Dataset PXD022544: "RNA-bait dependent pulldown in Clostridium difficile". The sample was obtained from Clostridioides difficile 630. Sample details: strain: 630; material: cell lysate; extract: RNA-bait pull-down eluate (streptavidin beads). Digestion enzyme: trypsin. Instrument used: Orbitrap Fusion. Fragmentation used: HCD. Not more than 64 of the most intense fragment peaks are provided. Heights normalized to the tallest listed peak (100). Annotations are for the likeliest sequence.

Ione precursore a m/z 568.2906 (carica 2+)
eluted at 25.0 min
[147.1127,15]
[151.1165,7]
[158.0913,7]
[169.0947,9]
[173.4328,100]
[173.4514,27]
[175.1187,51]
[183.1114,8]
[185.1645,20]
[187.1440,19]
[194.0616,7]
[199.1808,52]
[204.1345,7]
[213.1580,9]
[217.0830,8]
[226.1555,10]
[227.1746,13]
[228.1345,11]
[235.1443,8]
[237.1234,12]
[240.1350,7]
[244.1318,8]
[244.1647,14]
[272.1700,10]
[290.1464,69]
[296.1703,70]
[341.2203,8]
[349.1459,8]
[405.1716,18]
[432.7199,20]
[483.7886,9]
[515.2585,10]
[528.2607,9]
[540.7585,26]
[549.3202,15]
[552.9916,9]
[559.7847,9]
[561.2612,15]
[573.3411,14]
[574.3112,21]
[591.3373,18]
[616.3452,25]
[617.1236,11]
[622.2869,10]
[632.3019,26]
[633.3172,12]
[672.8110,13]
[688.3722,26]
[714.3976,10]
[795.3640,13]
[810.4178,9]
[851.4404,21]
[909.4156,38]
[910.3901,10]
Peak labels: 175.1187: y1, 290.1464: y2, 405.1716: y3, 561.2612: y5, 632.3019: y6, 795.3640: y7, 909.4156: y8, 227.1746: b2, 341.2203: b3, 158.0913: y1-NH3, 199.1808: a2, 559.7847: p-NH3 2+, 228.1345: int. AGV
Possible identities:
1. ILNYAGVN[Deamidated]DR (0.99)
Modified residues: deamidation on N8 | Monoisotopic mass: 1134.5669 Da | Matched intensity: 33% | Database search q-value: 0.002 | Protein: Class III stress response-related ATPase, AAA+ superfamily (clpC, Q18CA9) | Residues: 123-132 | Order taken from the database: G6-V7